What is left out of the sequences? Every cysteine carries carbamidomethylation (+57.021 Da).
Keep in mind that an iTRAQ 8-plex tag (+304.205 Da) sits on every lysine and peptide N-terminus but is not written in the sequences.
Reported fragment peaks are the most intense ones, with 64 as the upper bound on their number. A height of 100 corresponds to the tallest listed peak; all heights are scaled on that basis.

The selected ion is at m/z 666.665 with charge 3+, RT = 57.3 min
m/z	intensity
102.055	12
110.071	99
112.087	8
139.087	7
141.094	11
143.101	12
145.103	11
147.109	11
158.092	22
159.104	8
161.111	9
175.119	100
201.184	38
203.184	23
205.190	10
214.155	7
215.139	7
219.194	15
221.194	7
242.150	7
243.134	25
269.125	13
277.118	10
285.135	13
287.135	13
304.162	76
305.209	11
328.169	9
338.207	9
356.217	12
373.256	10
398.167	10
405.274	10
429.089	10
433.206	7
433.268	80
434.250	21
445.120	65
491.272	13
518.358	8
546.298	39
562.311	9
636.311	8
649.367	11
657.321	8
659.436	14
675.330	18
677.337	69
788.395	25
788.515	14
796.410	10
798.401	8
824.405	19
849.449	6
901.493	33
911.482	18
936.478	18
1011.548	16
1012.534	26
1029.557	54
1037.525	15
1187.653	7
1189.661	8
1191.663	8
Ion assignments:
- 175.119: y(1) +R
- 373.256: y(3) +VV
- 649.367: y(5) +FE
- 849.449: y(7) +AE
- 936.478: y(8) +S
- 1037.525: y(9) +T
- 434.250: b(1) +E
- 491.272: b(2) +G
- 562.311: b(3) +A
- 677.337: b(4) +D
- 824.405: b(5) +F
- 675.330: b(10)++
- 158.092: y(1)-NH3
- 243.134: y(4)-NH3++
- 796.410: a(5)
- 102.055: imm(E)
- 110.071: imm(H)
- 112.087: imm(R-NH3)
- 305.209: intact tag
Call: EGADFHTSAEFEVVR
Certainty: near certain, 99%
Close rivals: none close
Mods: only the fixed ones | Formula: C81[13C]7H132N23[15N]O29 | Theoretical neutral mass: 1996.9797 Da | Intensity explained: 38% | Backbone bonds with an ion: 11 of 14 | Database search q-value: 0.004 | Residues the ladder does not order: A9-E10, F11-E12

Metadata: Organism of origin: Rattus rattus. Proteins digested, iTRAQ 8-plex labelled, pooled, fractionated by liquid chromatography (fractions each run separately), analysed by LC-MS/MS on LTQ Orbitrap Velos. The peptides come from proteins digested with trypsin. The spectra come from LTQ Orbitrap Velos, and fragmentation was by HCD.